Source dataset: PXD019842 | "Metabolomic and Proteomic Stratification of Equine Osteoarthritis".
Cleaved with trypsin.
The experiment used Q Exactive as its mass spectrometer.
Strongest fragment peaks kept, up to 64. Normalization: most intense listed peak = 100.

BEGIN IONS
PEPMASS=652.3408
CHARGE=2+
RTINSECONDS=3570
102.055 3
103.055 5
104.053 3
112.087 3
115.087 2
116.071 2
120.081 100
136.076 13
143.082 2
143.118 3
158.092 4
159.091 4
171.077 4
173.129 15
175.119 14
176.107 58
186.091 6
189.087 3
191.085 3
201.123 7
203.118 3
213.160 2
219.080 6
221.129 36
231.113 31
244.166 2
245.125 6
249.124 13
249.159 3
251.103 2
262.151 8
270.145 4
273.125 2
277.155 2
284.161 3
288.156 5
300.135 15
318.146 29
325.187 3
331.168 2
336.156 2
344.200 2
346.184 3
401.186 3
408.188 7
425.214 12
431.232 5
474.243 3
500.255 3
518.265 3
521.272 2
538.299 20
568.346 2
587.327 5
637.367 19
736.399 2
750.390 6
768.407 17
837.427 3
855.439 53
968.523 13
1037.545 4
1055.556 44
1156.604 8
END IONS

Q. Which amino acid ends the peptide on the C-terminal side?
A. R, that is, arginine.

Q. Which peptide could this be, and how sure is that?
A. FTSLSMVLYSR 99%

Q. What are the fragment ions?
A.
ion	m/z
F immonium	120.081
y7	855.439
y9	1055.556
a2	221.129
b2-H2O	231.113
b3-H2O	318.146
y4	538.299
y5	637.367
y6	768.407
int SL-CO	173.129
y1	175.119
b2	249.124
Y immonium	136.076
y8	968.523
y3	425.214
y2	262.151
y10	1156.604
y3-NH3	408.188
int SL	201.123
y6-H2O	750.390
int SM	219.080
y2-NH3	245.125
int SLS	288.156
b4-H2O	431.232
int TS-H2O	171.077
int SLS-H2O	270.145
y9-H2O	1037.545
y1-NH3	158.092
int SM-CO	191.085
y7-H2O	837.427
M immonium	104.053
int LY-CO	249.159
b5-H2O	518.265
R-NH3 immonium	112.087
int TS	189.087
int VL	213.160
y4-NH3	521.272
int YS	251.103
int MVL	344.200
b3	336.156
int LY	277.155

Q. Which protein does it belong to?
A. Vitamin D-binding protein (GC, Q3MHN5, Bos taurus), residues 40 to 50; it is shared, with other genes numbering 1.

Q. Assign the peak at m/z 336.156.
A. Assignment for m/z 336.156: b3, i.e. the first 3 residues (FTS), charge 1+.

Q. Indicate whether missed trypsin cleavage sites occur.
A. No missed sites.

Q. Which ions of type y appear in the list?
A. y1, y2, y3, y4, y5, y6, y7, y8, y9 and y10.